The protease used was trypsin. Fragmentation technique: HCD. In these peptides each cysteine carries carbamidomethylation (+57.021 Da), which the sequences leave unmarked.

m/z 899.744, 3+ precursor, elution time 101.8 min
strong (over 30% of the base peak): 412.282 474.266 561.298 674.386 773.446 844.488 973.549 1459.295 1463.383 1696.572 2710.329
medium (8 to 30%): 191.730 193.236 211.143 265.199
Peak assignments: {"973.549": "y9", "773.446": "y7", "844.488": "y8", "674.386": "y6", "561.298": "y5", "474.266": "y4"}
Top candidate: NDFNADFNNPMDETVEAVISDIAR
Confidence: 90%
Modifications: none
Calculated monoisotopic mass: 2696.2024 Da
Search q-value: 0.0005